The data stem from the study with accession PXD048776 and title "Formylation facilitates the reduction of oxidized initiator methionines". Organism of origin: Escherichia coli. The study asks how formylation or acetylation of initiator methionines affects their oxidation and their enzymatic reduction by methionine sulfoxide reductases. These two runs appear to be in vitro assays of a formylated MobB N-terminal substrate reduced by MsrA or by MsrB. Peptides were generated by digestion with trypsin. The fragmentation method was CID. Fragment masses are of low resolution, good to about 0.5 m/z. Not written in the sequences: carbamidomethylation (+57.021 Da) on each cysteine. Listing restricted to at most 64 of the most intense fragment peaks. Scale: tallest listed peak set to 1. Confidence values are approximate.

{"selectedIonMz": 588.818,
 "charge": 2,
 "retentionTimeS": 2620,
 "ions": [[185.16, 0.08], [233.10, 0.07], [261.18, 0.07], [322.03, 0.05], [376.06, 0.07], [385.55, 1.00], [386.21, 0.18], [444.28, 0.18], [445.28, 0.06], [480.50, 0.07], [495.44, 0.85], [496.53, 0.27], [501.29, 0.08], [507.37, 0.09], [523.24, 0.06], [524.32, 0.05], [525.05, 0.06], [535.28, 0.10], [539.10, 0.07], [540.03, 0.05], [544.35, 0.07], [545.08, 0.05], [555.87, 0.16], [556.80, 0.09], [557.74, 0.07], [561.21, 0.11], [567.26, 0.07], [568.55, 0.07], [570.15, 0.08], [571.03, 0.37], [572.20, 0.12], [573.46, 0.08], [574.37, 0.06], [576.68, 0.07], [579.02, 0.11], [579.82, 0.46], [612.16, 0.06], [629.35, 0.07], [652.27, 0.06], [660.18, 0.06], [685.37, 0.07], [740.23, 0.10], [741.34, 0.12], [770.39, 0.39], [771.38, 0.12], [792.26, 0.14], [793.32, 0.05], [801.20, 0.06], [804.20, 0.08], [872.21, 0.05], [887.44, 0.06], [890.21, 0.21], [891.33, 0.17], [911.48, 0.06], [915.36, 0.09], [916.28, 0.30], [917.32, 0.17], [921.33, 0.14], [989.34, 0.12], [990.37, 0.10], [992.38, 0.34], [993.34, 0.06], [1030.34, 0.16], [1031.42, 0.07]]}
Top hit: IAAEM[Dioxidation]GAQIIK
Match confidence: very likely
Molecular formula: C50H89N13O17S; Backbone bonds with an ion: 8 of 10; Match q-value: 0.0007; Protein: 3-hydroxy-5-phosphonooxypentane-2,4-dione thiolase (lsrF, P76143); Taxon: Escherichia coli
Marked peaks: y4 501.29, y6 629.35, y7 792.26, y8 921.33, y9 992.38, b8 804.20, b9 917.32, b10 1030.34, y6-NH3 612.16, prec-H2O++ 579.82, y7 isotope 793.32, y9 isotope 993.34, b10 isotope 1031.42